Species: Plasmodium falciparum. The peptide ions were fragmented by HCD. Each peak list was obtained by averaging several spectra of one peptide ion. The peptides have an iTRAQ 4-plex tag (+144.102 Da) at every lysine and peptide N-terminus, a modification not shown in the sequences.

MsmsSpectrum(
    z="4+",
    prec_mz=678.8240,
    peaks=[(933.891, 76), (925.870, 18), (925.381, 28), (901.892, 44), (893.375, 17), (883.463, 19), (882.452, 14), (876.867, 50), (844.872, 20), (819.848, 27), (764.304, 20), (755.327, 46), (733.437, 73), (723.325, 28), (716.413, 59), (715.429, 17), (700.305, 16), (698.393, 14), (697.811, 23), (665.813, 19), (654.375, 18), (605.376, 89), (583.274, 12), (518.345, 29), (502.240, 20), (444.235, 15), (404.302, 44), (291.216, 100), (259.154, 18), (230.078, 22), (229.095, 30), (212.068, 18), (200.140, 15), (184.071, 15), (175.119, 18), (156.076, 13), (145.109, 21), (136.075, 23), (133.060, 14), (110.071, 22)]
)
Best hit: NNEM(ox)DEKNDDENNIQSNLK (99%)
Calculated monoisotopic mass: 2711.2670 Da
Order taken from the database: N2-E3, M4-D5, E6-K7, N8-D9
Assigned peaks:
145.11: cleaved tag
229.10: NN internal
230.08: ND internal
259.15: b(1)
291.22: y(1)
404.30: y(2)
502.24: b(3)
518.35: y(3)
583.27: b(7)^2
605.38: y(4)
697.81: b(9)^2
700.31: b(5)-64
715.43: y(5)-18
716.41: y(5)-17
733.44: y(5)
755.33: b(10)^2
764.30: b(5)
819.85: b(11)^2
876.87: b(12)^2
925.38: b(13)-17^2
925.87: b(13)-17^2 13C
933.89: b(13)^2